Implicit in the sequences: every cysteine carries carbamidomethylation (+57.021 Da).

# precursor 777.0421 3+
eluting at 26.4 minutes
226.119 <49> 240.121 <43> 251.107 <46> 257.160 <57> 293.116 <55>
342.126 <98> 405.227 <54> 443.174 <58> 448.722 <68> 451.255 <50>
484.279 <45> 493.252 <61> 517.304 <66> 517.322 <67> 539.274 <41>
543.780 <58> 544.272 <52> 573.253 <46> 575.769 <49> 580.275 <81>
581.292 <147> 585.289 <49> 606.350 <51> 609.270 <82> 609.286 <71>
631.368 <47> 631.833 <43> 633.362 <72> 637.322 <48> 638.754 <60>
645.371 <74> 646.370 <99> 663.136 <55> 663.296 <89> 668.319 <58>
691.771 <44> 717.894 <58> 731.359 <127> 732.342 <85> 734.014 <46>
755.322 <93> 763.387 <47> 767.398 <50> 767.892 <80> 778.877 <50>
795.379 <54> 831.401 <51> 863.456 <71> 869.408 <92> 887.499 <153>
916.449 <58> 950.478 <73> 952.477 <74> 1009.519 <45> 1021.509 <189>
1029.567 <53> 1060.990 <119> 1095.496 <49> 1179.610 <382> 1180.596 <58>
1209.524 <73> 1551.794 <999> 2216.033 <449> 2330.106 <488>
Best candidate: IPGDDLGAEPEDVASTETQEKK
Chance of being right: 90%
Calculated monoisotopic mass: 2328.0969 Da; Mass error: +3.3 ppm; Matched intensity: 19%; Bond coverage: 9 of 21; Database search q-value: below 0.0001; Taxon: Brucella abortus; Order not fixed by the main ion series: P2-D5, L6-G7, A8-E9, P10-D12, T16-E17, T18-K22
Fragment assignments:
ion	m/z
y21+	2216.033
y9+	1021.509
y13++	731.359
y8+	950.478
b12+	1209.524
y5+	633.362
y7+	863.456
b7+	668.319
y17++	916.449
y15++	831.401

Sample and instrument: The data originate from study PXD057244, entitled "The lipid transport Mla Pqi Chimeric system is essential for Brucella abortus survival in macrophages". Organism(s): Brucella abortus. Conditions of this sample: material: cell lysate; extract: Strep-tag affinity pull-down of MpcA (MagStrep XT beads). Digestion of the proteins employed trypsin. Data acquired on timsTOF Pro.